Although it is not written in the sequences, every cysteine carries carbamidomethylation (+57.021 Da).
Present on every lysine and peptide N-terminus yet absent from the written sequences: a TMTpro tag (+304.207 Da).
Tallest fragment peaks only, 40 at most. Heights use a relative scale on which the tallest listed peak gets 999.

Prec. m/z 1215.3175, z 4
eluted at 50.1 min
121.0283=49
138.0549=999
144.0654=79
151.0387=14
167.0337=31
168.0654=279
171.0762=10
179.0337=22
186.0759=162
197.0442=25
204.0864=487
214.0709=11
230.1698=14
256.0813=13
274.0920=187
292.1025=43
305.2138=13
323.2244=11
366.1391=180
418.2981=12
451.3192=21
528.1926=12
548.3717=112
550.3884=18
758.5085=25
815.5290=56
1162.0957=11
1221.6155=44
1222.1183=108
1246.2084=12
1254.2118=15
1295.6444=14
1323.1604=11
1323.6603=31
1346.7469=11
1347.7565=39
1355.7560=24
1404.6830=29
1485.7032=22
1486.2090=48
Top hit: LHINHNN(HexNAc4Hex6NeuAc2)LTESVGPLPK, probability 0.90
Chemical formula: C189[13C]14H331N33[15N]4O97
Precursor mass error: -1.0 ppm
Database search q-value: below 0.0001
Source protein: Lumican (LUM, P51884)
Residues: 121-137
Taxon: Homo sapiens
Neutral mass: 4857.241 Da
Order not fixed by the main ion series: H2-V12, P14-L15
Marked peaks:
121.0283=49 ?
138.0549=999 ox HexNAc fragment
144.0654=79 ox HexNAc fragment
151.0387=14 ?
167.0337=31 ?
168.0654=279 ox HexNAc-2H2O
171.0762=10 ?
179.0337=22 ?
186.0759=162 ox HexNAc-H2O
197.0442=25 ?
204.0864=487 ox HexNAc
214.0709=11 ?
230.1698=14 ?
256.0813=13 ?
274.0920=187 ox NeuAc-H2O
292.1025=43 ox NeuAc
305.2138=13 cleaved tag
323.2244=11 ?
366.1391=180 ox HexHexNAc
418.2981=12 b1
451.3192=21 y1
528.1926=12 ox Hex2HexNAc
548.3717=112 y2
550.3884=18 ?
758.5085=25 y4
815.5290=56 y5
1162.0957=11 ?
1221.6155=44 ?
1222.1183=108 ?
1246.2084=12 Y0^2
1254.2118=15 ?
1295.6444=14 ?
1323.1604=11 ?
1323.6603=31 ?
1346.7469=11 ?
1347.7565=39 Y1^2
1355.7560=24 ?
1404.6830=29 ?
1485.7032=22 ?
1486.2090=48 ?

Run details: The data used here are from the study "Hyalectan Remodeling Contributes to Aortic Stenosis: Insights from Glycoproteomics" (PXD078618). The specimen is from Homo sapiens. Conditions of this sample: material: aortic valve leaflet; extract: guanidine HCl extract, glycopeptide enriched (HILIC-Z); multiplexed groups: control valve, noncalcified and calcified regions of diseased valve, pooled reference. The protease used was trypsin. The instrument was Orbitrap Ascend, and the fragmentation method was HCD.